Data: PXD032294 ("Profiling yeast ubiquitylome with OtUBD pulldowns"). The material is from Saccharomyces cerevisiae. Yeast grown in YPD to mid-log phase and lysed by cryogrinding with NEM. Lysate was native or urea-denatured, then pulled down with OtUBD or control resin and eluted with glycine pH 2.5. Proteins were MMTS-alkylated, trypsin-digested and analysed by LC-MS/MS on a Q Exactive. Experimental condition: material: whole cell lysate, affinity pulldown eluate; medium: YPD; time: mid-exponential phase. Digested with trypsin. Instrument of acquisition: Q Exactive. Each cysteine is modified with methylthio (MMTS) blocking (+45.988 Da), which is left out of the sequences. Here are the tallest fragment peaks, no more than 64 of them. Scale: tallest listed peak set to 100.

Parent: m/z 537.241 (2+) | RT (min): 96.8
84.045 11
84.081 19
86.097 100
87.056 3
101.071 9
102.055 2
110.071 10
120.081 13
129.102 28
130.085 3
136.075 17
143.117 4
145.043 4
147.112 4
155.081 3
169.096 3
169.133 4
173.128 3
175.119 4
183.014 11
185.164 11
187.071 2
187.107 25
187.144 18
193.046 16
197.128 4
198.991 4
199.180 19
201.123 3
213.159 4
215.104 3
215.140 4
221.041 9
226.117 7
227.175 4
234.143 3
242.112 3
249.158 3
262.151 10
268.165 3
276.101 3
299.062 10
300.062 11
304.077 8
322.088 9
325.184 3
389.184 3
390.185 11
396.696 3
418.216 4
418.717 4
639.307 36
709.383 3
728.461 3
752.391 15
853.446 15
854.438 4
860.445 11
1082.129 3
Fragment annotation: 175.12 y1; 262.15 y2; 639.31 y5; 752.39 y6; 853.45 y7; 221.04 b2; 322.09 b3; 418.22 y7-H2O^2; 304.08 b3-H2O; 193.05 a2; 187.14 internal TL-CO; 197.13 internal TL-H2O; 215.14 internal TL; 84.05 immonium E-H2O; 86.10 immonium L/I; 102.06 immonium E; 120.08 immonium F
Ranking:
* ACTLTFESR (0.99)
Monoisotopic mass: 1072.4682 Da; Share of listed intensity explained: 49%; Backbone bonds with an ion: 5 of 8; Protein: Vacuolar membrane protease (PFF1, P38244); Residues: 834-842; Organism: Saccharomyces cerevisiae; Observed mass: 1072.467 Da; Residues whose order the peaks leave open: A1-C2, T5-E7